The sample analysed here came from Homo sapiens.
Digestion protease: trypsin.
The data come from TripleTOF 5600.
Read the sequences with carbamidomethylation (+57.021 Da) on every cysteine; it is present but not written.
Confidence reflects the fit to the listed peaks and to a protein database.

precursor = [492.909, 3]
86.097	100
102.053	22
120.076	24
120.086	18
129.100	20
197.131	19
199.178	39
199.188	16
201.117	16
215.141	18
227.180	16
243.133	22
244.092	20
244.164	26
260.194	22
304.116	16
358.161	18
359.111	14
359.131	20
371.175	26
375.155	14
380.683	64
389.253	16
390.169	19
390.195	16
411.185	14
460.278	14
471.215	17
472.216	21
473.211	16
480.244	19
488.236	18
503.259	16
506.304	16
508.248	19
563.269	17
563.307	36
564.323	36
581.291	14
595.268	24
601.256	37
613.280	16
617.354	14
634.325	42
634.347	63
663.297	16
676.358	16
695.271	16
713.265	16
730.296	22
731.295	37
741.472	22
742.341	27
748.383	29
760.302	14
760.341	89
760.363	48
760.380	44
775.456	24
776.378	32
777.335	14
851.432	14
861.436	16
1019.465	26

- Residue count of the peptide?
  It has 13 residues.

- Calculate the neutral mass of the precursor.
  M = (m/z − 1.00728) × 3 = 1475.705 Da.

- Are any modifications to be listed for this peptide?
  No.

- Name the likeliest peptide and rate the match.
  NEDLEEIASTDLK - 0.99

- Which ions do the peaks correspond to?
  immonium L/I 86.097 | y6 634.347 | b5 601.256 | y5 563.307 | y2 260.194 | b6 730.296 | b4 472.216 | b2 244.092 | internal EDL 358.161 | y9(2+) 503.259 | b6-NH3 713.265 | internal STD 304.116 | internal ASTD 375.155

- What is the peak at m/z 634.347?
  m/z 634.347 = y6; the last 6 residues (ASTDLK), charge 1+.

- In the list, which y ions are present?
  y2, y5, y6 and y9.

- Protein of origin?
  Immunoglobulin-binding protein 1 (IGBP1, P78318), residues 65 to 77.